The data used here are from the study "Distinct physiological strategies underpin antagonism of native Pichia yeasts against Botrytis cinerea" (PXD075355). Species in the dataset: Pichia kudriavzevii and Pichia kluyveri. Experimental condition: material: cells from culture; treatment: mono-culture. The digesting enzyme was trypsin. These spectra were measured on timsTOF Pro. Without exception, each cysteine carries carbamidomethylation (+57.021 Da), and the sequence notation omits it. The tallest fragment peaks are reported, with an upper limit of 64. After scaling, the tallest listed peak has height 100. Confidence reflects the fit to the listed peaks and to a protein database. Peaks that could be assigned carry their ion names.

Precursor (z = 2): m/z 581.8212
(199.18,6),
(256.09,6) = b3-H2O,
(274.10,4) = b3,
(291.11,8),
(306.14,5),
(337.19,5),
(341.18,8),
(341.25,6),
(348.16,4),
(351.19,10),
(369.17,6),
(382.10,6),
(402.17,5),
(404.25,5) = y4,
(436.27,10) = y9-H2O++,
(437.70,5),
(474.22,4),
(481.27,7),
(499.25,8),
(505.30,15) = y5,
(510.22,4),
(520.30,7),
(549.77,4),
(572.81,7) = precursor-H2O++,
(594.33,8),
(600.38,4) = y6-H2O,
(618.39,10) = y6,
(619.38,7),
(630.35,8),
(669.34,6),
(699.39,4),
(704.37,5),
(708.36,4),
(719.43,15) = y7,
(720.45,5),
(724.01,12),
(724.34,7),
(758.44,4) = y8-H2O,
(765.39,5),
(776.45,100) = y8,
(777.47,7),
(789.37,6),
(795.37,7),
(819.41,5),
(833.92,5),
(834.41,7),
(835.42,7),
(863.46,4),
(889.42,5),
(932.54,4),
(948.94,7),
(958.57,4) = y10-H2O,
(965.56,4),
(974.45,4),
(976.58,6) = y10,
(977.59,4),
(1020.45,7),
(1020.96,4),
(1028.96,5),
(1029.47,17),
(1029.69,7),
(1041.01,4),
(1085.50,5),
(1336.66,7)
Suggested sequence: ADSIGTITGSLK (prob. 0.99)
PTMs: none
Calculated monoisotopic mass: 1161.6241 Da
Error: +3.2 ppm
From protein: Cell wall protein ECM33 (BOH78_2174, A0A099P168)
Position in protein: 105-116
Order not fixed by the main ion series: A1-D2, G9-K12